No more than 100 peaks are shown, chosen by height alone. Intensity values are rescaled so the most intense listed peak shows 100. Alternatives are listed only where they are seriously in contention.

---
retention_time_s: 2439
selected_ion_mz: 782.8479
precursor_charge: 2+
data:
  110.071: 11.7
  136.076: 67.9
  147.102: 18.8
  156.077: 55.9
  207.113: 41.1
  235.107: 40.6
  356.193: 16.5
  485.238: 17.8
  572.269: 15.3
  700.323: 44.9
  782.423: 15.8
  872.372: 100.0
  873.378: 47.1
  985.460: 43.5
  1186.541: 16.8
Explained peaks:
| m/z | ion |
|---|---|
| 156.08 | y1 |
| 356.19 | y3 |
| 485.24 | y4 |
| 572.27 | y5 |
| 700.32 | y7 |
| 872.37 | y9 |
| 985.46 | y10 |
| 1186.54 | y12 |
| 235.11 | b2 |
| 207.11 | a2 |
| 110.07 | imm(H) |
| 136.08 | imm(Y) |
| 873.38 | y9 isotope |
Candidate sequences:
  YAGSSNLGDGASESLH: 99%
Modified residues: none
Calculated mass: 1563.6801 Da
Mass error: +0.7 ppm
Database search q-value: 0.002
Protein: Fructose-bisphosphate aldolase (A0A3Q7ILY0)
Position in protein: 335-350
Stretches of unproven order: Y1-A2, G3-S4, S5-N6, G8-D9, G10-A11, S14-L15

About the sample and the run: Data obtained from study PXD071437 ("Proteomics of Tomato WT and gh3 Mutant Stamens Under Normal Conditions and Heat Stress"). Organism of origin: Solanum lycopersicum. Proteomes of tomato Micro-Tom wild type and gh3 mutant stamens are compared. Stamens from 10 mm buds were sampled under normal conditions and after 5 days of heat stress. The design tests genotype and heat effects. Experimental condition: strain: Micro-Tom; material: stamens from 10 mm floral buds. Digestion of the proteins employed trypsin. The instrument used was Q Exactive.